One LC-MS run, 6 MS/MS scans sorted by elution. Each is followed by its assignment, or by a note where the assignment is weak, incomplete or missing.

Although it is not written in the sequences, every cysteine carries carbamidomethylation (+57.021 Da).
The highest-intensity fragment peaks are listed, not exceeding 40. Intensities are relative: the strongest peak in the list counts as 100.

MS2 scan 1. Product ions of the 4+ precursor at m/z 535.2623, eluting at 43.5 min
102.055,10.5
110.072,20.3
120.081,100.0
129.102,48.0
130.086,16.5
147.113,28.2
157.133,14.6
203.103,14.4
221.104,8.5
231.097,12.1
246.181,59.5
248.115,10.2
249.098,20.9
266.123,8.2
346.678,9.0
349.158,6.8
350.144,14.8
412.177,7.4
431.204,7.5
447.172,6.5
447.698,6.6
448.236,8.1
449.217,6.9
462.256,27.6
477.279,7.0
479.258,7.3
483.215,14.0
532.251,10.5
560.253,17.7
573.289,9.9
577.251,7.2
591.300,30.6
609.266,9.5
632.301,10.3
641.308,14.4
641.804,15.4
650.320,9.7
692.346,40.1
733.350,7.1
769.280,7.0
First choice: QHTVTTTTKGEN[Deamidated]FTETDVK
Confidence in the match: 0.55
Could also be: QHTVTTTTKGENFTETDVK picked at isotope +1 (0.20)
The 1 Da shift has two readings: isotope or deamidation.
Ion assignments (top candidate): 147.113 = y1 +K | 246.181 = y2 +V | 462.256 = y4 +TD | 591.300 = y5 +E | 692.346 = y6 +T | 346.678 = y6 2+ | 266.123 = b2 +QH | 129.102 = y1-H2O | 130.086 = y1-NH3 | 573.289 = y5-H2O | 248.115 = b2-H2O | 249.098 = b2-NH3 | 349.158 = b3-H2O | 350.144 = b3-NH3 | 449.217 = b4-NH3 | 641.308 = b12-H2O 2+ | 641.804 = b12-NH3 2+ | 203.103 = int TT | 231.097 = int TE | 447.172 = int TETD | 102.055 = immonium E | 110.072 = immonium H | 120.081 = immonium F

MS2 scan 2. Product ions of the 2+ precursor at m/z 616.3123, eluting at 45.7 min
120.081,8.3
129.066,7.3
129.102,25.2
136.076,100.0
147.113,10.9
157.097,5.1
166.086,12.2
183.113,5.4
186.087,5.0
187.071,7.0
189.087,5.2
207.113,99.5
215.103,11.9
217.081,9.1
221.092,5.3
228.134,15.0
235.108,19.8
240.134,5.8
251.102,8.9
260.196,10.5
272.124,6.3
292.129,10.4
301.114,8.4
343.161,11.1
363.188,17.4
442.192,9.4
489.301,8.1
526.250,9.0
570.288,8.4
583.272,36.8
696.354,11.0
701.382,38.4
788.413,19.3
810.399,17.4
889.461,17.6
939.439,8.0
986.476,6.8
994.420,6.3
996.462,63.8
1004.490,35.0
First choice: AGVDTSPDTQKI
Confidence in the match: 0.99
Could also be: -
Formula: C51H86N14O21
Precursor error: +0.7 ppm
Share of listed intensity explained: 27%
From protein: Thioredoxin reductase 2, mitochondrial (TXNRD2, Q9NNW7)
Species: Homo sapiens
Specificity: one end was not made by the enzyme
Ion assignments: 260.196 = y2 +KI | 489.301 = y4 +TQ | 701.382 = y6 +PD | 788.413 = y7 +S | 889.461 = y8 +T | 1004.490 = y9 +D | 129.066 = b2 +AG | 228.134 = b3 +V | 343.161 = b4 +D | 986.476 = y9-H2O | 272.124 = int GVD | 442.192 = int PDTQ | 570.288 = int PDTQK

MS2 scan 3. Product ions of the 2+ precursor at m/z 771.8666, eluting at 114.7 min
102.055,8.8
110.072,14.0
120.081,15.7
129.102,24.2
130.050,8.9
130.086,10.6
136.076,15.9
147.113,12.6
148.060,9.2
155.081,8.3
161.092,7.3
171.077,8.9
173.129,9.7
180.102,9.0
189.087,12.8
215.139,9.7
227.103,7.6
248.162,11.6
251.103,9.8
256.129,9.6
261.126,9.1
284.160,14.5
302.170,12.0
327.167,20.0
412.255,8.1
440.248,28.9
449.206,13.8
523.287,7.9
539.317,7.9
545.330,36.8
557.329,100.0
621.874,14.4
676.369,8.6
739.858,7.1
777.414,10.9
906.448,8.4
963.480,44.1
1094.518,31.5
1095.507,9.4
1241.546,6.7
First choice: TSLM[Oxidation]MGETMPSITK
Confidence in the match: 0.99
Could also be: -
Formula: C63H111N15O23S3
Precursor error: +3.1 ppm
Share of listed intensity explained: 47%
From protein: Methylmalonate-semialdehyde/malonate-semialdehyde dehydrogenase [acylating], mitochondrial (ALDH6A1, Q02252)
Species: Homo sapiens
Specificity: one end was not made by the enzyme
Ion assignments: 147.113 = y1 +K | 248.162 = y2 +T | 545.330 = y5 +PSI | 676.369 = y6 +M | 777.414 = y7 +T | 963.480 = y9 +GE | 1094.518 = y10 +M | 1241.546 = y11 +M[Oxidation] | 189.087 = b2 +TS | 302.170 = b3 +L | 449.206 = b4 +M[Oxidation] | 129.102 = y1-H2O | 130.086 = y1-NH3 | 171.077 = b2-H2O | 284.160 = b3-H2O | 161.092 = a2 | 215.139 = int IT | 261.126 = int LM[Oxidation] | 102.055 = immonium E

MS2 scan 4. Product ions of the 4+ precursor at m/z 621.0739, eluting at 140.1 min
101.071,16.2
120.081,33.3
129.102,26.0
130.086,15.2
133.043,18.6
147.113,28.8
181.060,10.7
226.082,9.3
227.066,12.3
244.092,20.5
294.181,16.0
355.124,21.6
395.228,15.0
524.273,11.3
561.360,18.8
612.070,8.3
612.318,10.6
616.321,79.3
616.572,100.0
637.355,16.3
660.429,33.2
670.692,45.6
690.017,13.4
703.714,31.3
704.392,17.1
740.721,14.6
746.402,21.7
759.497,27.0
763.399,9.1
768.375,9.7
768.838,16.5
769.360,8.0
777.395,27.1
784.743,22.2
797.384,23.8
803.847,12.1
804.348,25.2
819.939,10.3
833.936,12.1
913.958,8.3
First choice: QDQVCIARLRTAGTICLETFK picked at isotope +1
Confidence in the match: 0.99
Could also be: -
Formula: C105H178N32O33S2
Share of listed intensity explained: 73%
Ion assignments: 147.113 = y1 +K | 294.181 = y2 +F | 395.228 = y3 +T | 524.273 = y4 +E | 637.355 = y5 +L | 797.384 = y6 +C | 670.692 = y17 3+ | 703.714 = y18 3+ +V | 746.402 = y19 3+ +Q | 784.743 = y20 3+ +D | 244.092 = b2 +QD | 129.102 = y1-H2O | 130.086 = y1-NH3 | 226.082 = b2-H2O | 227.066 = b2-NH3 | 355.124 = b3-NH3 | 612.318 = b10-NH3 2+ | 777.395 = b14-NH3 2+ | 833.936 = b15-NH3 2+ | 913.958 = b16-NH3 2+ | 101.071 = a1 | 616.321 = precursor-H2O 4+ | 616.572 = precursor-NH3 4+ | 120.081 = immonium F | 133.043 = immonium C(cam)

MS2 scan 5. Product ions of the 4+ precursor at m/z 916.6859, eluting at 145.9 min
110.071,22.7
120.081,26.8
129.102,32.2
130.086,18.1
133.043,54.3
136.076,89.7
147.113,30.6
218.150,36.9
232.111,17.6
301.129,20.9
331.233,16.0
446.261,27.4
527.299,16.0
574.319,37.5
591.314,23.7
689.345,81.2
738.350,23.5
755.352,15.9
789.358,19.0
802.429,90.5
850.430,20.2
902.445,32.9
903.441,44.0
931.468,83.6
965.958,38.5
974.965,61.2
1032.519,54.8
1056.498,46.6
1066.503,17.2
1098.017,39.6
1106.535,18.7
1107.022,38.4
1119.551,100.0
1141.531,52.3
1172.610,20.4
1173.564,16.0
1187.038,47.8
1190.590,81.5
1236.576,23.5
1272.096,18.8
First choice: KEDDSLTIFGVAERDQGSYTCVASTELDQDLAK picked at isotope +2
Confidence in the match: 0.99
Could also be: -
Formula: C154H245N41O60S
Share of listed intensity explained: 85%
From protein: Neurofascin (NFASC, O94856)
Species: Homo sapiens
Ion assignments: 147.113 = y1 +K | 218.150 = y2 +A | 331.233 = y3 +L | 446.261 = y4 +D | 574.319 = y5 +Q | 689.345 = y6 +D | 802.429 = y7 +L | 931.468 = y8 +E | 1032.519 = y9 +T | 1119.551 = y10 +S | 1190.590 = y11 +A | 789.358 = b7 | 902.445 = b8 +I | 1106.535 = b10 +FG | 974.965 = b18 2+ | 1056.498 = b19 2+ +Y | 1107.022 = b20 2+ +T | 738.350 = b20 3+ | 1187.038 = b21 2+ +C | 1236.576 = b22 2+ +V | 1272.096 = b23 2+ +A | 129.102 = y1-H2O | 130.086 = y1-NH3 | 1173.564 = y11-NH3 | 965.958 = b18-H2O 2+ | 1098.017 = b20-H2O 2+ | 120.081 = immonium F | 133.043 = immonium C(cam) | 136.076 = immonium Y | 903.441 = b8 13C

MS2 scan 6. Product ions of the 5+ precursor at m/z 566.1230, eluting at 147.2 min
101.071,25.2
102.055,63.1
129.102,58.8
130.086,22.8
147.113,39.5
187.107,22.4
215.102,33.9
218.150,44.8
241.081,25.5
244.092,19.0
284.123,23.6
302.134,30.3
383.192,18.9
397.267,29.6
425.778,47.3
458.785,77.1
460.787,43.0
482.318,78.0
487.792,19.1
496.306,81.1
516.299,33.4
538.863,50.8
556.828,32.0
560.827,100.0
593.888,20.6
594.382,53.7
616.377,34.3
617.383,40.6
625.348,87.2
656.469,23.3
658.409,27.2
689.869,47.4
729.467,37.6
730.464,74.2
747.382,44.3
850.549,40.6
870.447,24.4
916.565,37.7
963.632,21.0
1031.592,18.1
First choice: KPIPRISQAEEEDQQLLGHLLLVAK picked at isotope +1
Confidence in the match: 0.98
Could also be: -
Formula: C126H213N35O38
Share of listed intensity explained: 65%
From protein: Adenosine 5'-monophosphoramidase HINT2 (HINT2, Q9BX68)
Species: Homo sapiens
Ion assignments: 147.113 = y1 +K | 218.150 = y2 +A | 656.469 = y6 | 397.267 = y7 2+ +H | 850.549 = y8 +G | 425.778 = y8 2+ | 963.632 = y9 +L | 482.318 = y9 2+ | 538.863 = y10 2+ +L | 460.787 = b8 2+ | 496.306 = b9 2+ +A | 560.827 = b10 2+ +E | 625.348 = b11 2+ +E | 689.869 = b12 2+ +E | 747.382 = b13 2+ +D | 129.102 = y1-H2O | 130.086 = y1-NH3 | 594.382 = y11-NH3 2+ | 658.409 = y12-NH3 2+ | 487.792 = b9-NH3 2+ | 244.092 = int DQ | 101.071 = immonium Q | 102.055 = immonium E

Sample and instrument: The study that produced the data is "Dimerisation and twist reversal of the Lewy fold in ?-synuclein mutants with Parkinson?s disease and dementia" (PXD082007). Source organism: Homo sapiens. Recorded for this sample: material: brain; extract: sarkosyl-insoluble fraction; method: label-free LC-MS/MS, Q Exactive Plus. The sample was digested using trypsin. Spectra were acquired by HCD fragmentation.